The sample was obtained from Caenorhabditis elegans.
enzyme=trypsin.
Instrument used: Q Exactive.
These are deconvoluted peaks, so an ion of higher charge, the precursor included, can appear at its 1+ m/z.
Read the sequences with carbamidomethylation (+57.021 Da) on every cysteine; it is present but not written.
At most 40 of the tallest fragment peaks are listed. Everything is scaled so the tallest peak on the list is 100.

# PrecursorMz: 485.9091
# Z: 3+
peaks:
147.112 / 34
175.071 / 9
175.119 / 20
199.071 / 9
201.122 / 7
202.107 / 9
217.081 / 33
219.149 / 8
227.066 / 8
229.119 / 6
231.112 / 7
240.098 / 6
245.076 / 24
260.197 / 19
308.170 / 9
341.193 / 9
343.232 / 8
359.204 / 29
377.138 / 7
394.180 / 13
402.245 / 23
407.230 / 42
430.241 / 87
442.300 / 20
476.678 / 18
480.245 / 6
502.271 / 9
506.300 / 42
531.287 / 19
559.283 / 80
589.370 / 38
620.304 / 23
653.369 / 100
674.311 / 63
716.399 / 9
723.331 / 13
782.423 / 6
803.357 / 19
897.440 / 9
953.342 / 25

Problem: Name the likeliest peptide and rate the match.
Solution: {"RTTAEN[Deamidated]EFVM[Oxidation]LK": "99%"}

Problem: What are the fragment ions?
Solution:
mz,ion
653.369,y5
430.241,b4
559.283,b5
674.311,b6
407.230,y3
506.300,y4
589.370,y5-CH4SO
147.112,y1
217.081,internal EN[Deamidated]-CO
359.204,b3
245.076,internal EN[Deamidated]
402.245,a4
442.300,y4-CH4SO
531.287,a5
260.197,y2
803.357,b7
394.180,internal FVM[Oxidation]
897.440,y7
341.193,b3-H2O
343.232,y3-CH4SO
227.066,internal EN[Deamidated]-H2O

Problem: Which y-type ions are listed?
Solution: y1, y2, y3, y4, y5 and y7.